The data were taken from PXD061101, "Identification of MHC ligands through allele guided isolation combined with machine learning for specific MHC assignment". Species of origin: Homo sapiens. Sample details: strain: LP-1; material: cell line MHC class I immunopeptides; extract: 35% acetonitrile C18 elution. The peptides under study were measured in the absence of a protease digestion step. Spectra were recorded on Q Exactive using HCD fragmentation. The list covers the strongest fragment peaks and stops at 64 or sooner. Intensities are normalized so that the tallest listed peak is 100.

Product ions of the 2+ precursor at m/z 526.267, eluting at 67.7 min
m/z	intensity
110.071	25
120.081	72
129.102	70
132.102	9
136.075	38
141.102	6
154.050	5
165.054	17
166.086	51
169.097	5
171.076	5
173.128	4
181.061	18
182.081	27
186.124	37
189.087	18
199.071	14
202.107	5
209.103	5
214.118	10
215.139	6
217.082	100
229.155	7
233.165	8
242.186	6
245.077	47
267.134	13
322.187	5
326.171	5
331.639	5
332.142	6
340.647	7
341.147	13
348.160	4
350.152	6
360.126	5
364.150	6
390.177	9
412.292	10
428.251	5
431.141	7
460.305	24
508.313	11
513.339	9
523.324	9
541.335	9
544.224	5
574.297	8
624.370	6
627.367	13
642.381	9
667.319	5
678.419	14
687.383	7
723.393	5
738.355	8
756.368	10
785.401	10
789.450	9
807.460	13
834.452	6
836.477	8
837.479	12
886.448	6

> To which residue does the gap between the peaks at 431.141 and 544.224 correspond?
Spacing 113.083 -> leucine or isoleucine (L/I), residue mass 113.084.

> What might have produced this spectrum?
DEEGLKLTF (confidence 99%)

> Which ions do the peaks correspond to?
120.081 [imm. F], 166.086 [y1], 217.082 [a2], 245.077 [b2], 267.134 [y2], 412.292 [internal GLKL], 428.251 [internal EGLK], 431.141 [b4], 508.313 [y4], 544.224 [b5], 678.419 [y6], 785.401 [b7], 789.450 [y7-18], 807.460 [y7], 886.448 [b8]

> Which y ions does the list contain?
y1, y2, y4, y6 and y7.